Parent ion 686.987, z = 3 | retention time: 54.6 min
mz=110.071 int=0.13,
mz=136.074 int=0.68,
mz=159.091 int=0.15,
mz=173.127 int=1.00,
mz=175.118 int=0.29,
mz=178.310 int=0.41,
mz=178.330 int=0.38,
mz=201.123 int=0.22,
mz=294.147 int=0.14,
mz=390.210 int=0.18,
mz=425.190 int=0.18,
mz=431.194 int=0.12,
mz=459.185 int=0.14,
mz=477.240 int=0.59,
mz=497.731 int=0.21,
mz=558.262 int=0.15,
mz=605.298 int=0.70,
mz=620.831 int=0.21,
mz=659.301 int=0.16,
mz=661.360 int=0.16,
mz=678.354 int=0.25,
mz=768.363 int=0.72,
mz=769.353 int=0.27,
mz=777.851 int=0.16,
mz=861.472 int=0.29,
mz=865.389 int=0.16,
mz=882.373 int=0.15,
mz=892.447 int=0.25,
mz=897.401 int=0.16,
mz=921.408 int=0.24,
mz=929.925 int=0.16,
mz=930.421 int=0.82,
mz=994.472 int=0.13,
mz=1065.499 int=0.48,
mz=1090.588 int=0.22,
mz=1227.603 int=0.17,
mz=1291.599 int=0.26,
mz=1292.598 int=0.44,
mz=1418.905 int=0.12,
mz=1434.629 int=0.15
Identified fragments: 175.12 (y1 +R) | 390.21 (y3 +SQ) | 477.24 (y4 +S) | 605.30 (y5 +Q) | 768.36 (y6 +Y) | 897.40 (y7 +E) | 994.47 (y8 +P) | 497.73 (y8^2) | 1434.63 (y12) | 929.93 (y15^2 +WTH) | 201.12 (b2 +SI) | 1065.50 (b9) | 1291.60 (b11 +PE) | 294.15 (y5-H2O^2) | 777.85 (y13-NH3^2) | 921.41 (y15-NH3^2) | 173.13 (a2) | 425.19 (WTH internal) | 110.07 (imm(H)) | 136.07 (imm(Y)) | 159.09 (imm(W))
Best match: SIWTHPLDDPEYQSSQR
ID confidence: 99%
Not ruled out: none found
Mods: none
Chemical formula: C90H131N25O31
Calculated mass: 2057.9443 Da
Share of listed intensity explained: 59%
Order not fixed by the main ion series: S1-I2, W3-H5, P6-D9, S15-Q16

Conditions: Species listed for the study: Yarrowia lipolytica and Rhodotorula toruloides. Recorded for this sample: strain: IFO0880; material: cells; method: label-free data-dependent acquisition, Orbitrap Fusion Lumos. The protease used was trypsin. Fragmented by HCD.